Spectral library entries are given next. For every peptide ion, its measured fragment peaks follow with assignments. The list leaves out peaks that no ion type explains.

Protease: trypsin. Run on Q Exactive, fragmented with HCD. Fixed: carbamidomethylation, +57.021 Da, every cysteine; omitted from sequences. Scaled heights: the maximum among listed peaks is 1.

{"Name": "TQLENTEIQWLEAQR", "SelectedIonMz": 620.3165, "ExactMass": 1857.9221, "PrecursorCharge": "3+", "MZ": [200.104, 212.103, 213.087, 215.140, 216.099, 230.114, 242.151, 243.135, 286.150, 343.201, 357.184, 374.217, 486.237, 503.258, 616.343, 669.327, 687.334, 799.342, 802.423, 816.377, 912.438, 913.454, 930.477, 1043.573], "intensity": [0.08, 0.09, 0.06, 0.26, 0.08, 0.35, 0.14, 0.25, 0.09, 0.09, 0.09, 0.72, 0.08, 0.95, 0.90, 0.09, 0.10, 0.09, 1.00, 0.12, 0.09, 0.30, 0.40, 0.20], "label": ["int(AQ)", "b2-H2O", "b2-NH3", "int(LE-CO)", "int(NT)", "b2", "int(QL)", "int(LE)", "y2-NH3", "b3", "y3-NH3", "y3", "y4-NH3", "y4", "y5", "b6-H2O", "b6", "b7-NH3", "y6", "b7", "b8-NH3", "y7-NH3", "y7", "y8"]}
ID confidence: secure

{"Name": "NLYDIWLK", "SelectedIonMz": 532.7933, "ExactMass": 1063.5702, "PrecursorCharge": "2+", "MZ": [200.140, 211.108, 228.136, 242.188, 260.198, 374.172, 391.201, 392.182, 415.198, 446.277, 528.281, 559.364, 578.260, 656.372, 674.387, 837.459], "intensity": [1.00, 0.03, 0.15, 0.02, 0.24, 0.03, 0.03, 0.29, 0.21, 0.26, 0.03, 0.18, 0.16, 0.04, 0.20, 0.17], "label": ["a2", "b2-NH3", "b2", "y2-H2O", "y2", "b3-NH3", "b3", "int(LYD)", "int(DIW)", "y3", "int(DIWL)", "y4", "int(YDIW)", "y5-H2O", "y5", "y6"]}
ID confidence: secure

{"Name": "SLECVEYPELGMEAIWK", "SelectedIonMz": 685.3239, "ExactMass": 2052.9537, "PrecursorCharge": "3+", "MZ": [201.123, 312.158, 316.165, 318.112, 330.169, 332.128, 333.193, 340.187, 371.139, 389.150, 446.276, 490.195, 517.314, 571.257, 646.360, 718.313, 777.392, 834.419, 947.507, 1173.601], "intensity": [0.58, 0.10, 0.09, 0.10, 0.08, 0.26, 1.00, 0.26, 0.24, 0.87, 0.25, 0.08, 0.30, 0.08, 0.16, 0.25, 0.22, 0.67, 0.30, 0.19], "label": ["b2", "b3-H2O", "y2-NH3", "int(GME)", "b3", "int(MEA)", "y2", "int(PEL)", "int(ECV-H2O)", "int(ECV)", "y3", "b4", "y4", "b5-H2O", "y5", "b6", "y6", "y7", "y8", "y10"]}
ID confidence: secure

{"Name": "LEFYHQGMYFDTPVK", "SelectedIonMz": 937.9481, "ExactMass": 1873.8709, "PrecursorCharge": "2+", "MZ": [197.129, 199.107, 215.139, 217.081, 243.134, 246.181, 266.125, 317.126, 343.235, 390.201, 444.282, 875.399, 1057.499, 1169.515], "intensity": [0.18, 0.10, 0.22, 0.09, 0.82, 0.18, 0.19, 0.13, 1.00, 0.14, 0.51, 0.16, 0.57, 0.14], "label": ["int(PV)", "int(TP)", "a2", "int(DT)", "b2", "y2", "int(HQ)", "int(QGM)", "y3", "b3", "y4", "b7", "y9", "b9"]}
ID confidence: secure

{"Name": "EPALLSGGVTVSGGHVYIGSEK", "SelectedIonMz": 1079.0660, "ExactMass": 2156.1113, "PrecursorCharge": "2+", "MZ": [199.108, 282.182, 298.141, 393.216, 420.212, 506.297, 533.294, 696.356, 795.428, 989.508, 1133.567, 1232.614, 1333.671, 1546.801, 1633.787], "intensity": [0.21, 0.61, 0.25, 0.96, 0.60, 0.26, 0.56, 0.95, 0.26, 0.22, 1.00, 0.19, 0.62, 0.21, 0.57], "label": ["a2", "int(PAL)", "b3", "b4-H2O", "y4", "b5-H2O", "y5", "y6", "y7", "y9", "y11", "y12", "y13", "y16", "y17"]}
ID confidence: secure